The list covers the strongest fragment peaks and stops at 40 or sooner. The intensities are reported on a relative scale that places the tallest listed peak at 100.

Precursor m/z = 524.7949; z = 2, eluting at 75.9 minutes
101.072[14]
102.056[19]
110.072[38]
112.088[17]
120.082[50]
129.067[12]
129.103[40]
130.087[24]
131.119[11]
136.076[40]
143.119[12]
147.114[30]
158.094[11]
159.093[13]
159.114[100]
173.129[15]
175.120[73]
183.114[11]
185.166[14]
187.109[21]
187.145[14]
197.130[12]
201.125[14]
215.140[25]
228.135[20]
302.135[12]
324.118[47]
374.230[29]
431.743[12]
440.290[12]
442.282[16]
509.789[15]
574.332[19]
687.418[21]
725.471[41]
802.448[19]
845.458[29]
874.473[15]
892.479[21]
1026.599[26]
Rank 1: SVDALVPIGR, carrying a sodium ion in place of a proton (+21.982 Da) at an undetermined site (35%); something unlisted (65%)
Labelled peaks:
175.12,y1
442.28,y4
725.47,y7
431.74,y8 2+
187.11,b2
324.12,b3
874.47,b9
158.09,y1-NH3
845.46,y8-NH3
159.11,a2
112.09,imm(R-NH3)

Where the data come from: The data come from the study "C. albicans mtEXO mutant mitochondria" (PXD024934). The sample derives from Candida albicans. Experimental condition: material: isolated mitochondria; extract: FASP trypsin digest. Enzyme used for proteolysis: trypsin. Spectra were acquired by HCD fragmentation; the instrument was LTQ Orbitrap Elite.